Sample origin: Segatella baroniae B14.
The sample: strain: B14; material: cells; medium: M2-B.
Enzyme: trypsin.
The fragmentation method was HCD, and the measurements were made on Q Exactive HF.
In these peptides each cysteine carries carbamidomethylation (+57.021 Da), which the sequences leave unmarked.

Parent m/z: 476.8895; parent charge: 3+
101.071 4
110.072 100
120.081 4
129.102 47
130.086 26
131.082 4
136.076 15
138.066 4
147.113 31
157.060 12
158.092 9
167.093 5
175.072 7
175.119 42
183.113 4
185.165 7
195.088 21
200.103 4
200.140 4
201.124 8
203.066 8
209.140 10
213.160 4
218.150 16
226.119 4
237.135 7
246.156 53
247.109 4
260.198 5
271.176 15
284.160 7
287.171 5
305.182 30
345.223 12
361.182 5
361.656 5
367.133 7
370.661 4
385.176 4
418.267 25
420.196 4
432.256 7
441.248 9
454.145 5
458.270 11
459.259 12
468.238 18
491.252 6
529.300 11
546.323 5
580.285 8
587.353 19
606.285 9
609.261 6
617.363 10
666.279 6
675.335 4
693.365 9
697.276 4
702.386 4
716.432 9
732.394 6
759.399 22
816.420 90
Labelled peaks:
ion	m/z
y1	147.113
y2	218.150
y3	305.182
y4	418.267
y5	546.323
y6	617.363
y7	732.394
b4	454.145
b6	697.276
y1-H2O	129.102
y1-NH3	130.086
y2-H2O	200.140
y2-NH3	201.124
y3-H2O	287.171
y5-NH3	529.300
imm Q	101.071
Peptide candidates:
1. SDLNDKDAQLSAK + an aluminium ion in place of three protons (+23.958 Da) (site open) (90%)
Organism: Segatella baroniae; Precursor neutral mass: 1427.647 Da